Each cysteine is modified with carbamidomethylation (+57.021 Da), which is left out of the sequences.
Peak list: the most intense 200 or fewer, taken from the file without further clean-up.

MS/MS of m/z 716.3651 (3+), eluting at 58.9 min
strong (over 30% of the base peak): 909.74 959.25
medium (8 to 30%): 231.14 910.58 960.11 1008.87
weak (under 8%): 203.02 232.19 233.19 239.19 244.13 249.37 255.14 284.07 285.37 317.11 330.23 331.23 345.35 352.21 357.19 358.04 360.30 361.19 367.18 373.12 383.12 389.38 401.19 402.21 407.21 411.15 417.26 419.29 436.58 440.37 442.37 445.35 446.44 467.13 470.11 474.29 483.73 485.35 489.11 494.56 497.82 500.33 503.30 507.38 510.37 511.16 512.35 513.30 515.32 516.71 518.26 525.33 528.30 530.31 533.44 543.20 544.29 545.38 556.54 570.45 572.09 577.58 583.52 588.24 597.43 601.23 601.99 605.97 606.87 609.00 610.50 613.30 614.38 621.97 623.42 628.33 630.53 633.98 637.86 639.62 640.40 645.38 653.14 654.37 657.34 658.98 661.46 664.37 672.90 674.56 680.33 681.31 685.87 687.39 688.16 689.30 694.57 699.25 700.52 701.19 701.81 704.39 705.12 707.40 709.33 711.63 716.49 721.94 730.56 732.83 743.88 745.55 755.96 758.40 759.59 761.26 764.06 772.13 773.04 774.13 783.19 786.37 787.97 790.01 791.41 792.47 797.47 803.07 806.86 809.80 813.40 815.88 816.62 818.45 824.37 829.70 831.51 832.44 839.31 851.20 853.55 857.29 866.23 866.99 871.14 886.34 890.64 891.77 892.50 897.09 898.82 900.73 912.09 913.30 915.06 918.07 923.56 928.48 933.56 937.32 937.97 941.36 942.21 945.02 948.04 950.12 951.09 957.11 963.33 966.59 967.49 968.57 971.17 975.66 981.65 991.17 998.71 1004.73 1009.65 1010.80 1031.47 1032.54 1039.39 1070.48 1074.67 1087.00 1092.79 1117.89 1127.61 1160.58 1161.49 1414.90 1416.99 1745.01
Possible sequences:
  MVVSTNTSISLEEVTHLMR, 0.99
Calculated monoisotopic mass: 2146.0762 Da | Precursor mass error: -1.3 ppm | Matched intensity: 42% | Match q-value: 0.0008 | Protein's organism: Trypanosoma brucei | Neutral mass: 2146.073 Da
Fragment annotation: 959.25 is y(17)(2+), 909.74 is y(16)(2+), 231.14 is b(2), 1008.87 is y(18)(2+), 815.88 is y(14)(2+), 758.40 is y(13)(2+), 866.23 is y(15)(2+), 203.02 is a(2), 950.12 is y(17)-H2O(2+), 330.23 is b(3), 672.90 is y(18)(3+)

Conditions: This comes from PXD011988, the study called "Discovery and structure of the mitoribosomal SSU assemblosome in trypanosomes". The origin of the sample is Trypanosoma brucei brucei TREU927. Digestion: trypsin. Acquisition instrument: LTQ Orbitrap Elite. Fragments were measured at unit resolution, so match them within 0.5 m/z.